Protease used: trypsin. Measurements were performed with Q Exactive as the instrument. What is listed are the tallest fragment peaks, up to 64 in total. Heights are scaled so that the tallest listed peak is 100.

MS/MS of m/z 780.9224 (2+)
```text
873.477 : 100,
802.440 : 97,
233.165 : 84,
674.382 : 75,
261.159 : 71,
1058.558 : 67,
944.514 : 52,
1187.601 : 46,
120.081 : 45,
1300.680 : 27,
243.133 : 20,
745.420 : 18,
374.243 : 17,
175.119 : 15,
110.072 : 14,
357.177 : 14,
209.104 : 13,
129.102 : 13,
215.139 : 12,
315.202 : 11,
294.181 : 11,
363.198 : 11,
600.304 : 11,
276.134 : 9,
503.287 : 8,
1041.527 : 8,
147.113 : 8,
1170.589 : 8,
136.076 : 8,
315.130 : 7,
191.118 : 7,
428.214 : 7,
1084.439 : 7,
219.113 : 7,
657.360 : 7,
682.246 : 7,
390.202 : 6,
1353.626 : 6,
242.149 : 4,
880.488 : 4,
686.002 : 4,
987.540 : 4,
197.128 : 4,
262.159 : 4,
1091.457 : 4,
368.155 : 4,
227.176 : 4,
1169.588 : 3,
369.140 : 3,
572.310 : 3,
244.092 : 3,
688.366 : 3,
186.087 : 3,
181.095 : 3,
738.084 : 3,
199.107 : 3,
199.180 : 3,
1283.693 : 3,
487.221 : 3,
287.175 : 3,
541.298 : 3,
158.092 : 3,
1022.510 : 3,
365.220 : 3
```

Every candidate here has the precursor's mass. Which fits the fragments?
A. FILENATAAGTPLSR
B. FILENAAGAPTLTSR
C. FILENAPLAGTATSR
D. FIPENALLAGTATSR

B
Matching b and y ions: 10 for A, 14 for B, 11 for C and 4 for D.

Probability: 0.99
Fragment matches: imm(F) 120.081 | y1-NH3 158.092 | y1 175.119 | internal-PT-H2O 181.095 | internal-NA 186.087 | internal-TL-H2O 197.128 | internal-PT 199.107 | internal-IL-CO 199.180 | internal-TL 215.139 | internal-IL 227.176 | a2 233.165 | internal-LE 243.133 | internal-EN 244.092 | b2 261.159 | internal-ENA 315.130 | internal-LEN 357.177 | y3 363.198 | b3 374.243 | internal-LENA 428.214 | b4 503.287 | b5-NH3 600.304 | y6-NH3 657.360 | y6 674.382 | b6 688.366 | y7 745.420 | y8 802.440 | y9 873.477 | y10 944.514 | y11-NH3 1041.527 | y11 1058.558 | y12-H2O 1169.588 | y12 1187.601 | y13 1300.680